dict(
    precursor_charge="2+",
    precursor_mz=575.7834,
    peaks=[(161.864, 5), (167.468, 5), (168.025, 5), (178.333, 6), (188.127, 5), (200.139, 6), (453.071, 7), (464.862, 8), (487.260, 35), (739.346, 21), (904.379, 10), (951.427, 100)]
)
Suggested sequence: AKPDHDPNTR
Match probability: 0.90
Precursor error: -0.4 ppm; Share of listed intensity explained: 76%; Bonds covered: 3 of 9; Taxon: Homo sapiens; Neutral mass: 1149.552 Da; Residues the ladder does not order: A1-K2, P3-D4, H5-D6, P7-R10
Annotated peaks:
487.260,y4
739.346,y6
951.427,y8
200.139,b2

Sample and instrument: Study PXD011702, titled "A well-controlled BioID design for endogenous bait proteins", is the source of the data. The sample was sourced from Homo sapiens. Conditions of this sample: strain: HCT116; material: cells; treatment: doxorubicin and biotin; dose: doxorubicin 1 µM; biotin 50 µM; time: 24 h; medium: McCoy's 5A with dialyzed FBS; extract: streptavidin enrichment of biotinylated proteins. The protein sample was treated with trypsin for digestion. Instrument: Q Exactive. These are deconvoluted peaks, so an ion of higher charge, the precursor included, can appear at its 1+ m/z.